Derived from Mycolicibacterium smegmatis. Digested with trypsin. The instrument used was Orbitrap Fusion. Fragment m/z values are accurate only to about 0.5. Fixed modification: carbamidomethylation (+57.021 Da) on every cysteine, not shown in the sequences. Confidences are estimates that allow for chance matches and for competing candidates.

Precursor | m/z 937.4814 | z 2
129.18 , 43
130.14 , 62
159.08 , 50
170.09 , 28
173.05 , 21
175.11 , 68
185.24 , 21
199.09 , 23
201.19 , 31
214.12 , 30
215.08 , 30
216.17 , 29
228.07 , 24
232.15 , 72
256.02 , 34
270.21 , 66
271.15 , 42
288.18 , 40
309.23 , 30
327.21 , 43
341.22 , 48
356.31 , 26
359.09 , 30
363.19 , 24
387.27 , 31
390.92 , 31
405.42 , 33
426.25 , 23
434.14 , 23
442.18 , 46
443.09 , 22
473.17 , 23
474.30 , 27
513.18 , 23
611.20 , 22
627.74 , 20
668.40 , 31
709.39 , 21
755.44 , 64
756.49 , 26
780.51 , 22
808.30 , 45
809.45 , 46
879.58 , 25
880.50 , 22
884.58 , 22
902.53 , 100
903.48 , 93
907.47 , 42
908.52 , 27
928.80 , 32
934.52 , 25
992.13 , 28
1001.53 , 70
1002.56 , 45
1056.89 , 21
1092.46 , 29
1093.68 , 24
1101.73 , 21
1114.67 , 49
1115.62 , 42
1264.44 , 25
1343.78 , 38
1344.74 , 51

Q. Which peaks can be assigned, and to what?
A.
y1+: 175.11
y2-H2O+ or b2-H2O+: 270.21
y2+ or b2+: 288.18
b3-H2O+: 341.22
b3+: 359.09
y3+: 387.27
b4-H2O+: 442.18
y4+: 474.30
b5-H2O+: 513.18
y7+: 755.44
y7+ isotope: 756.49
y8-H2O+: 884.58
y8+: 902.53
p-H2O++: 928.80
y9+: 1001.53
y9+ isotope: 1002.56
y10+: 1114.67
y10+ isotope: 1115.62
y12+: 1343.78

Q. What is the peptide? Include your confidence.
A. WTATANDLVFGSHSVLR, 98%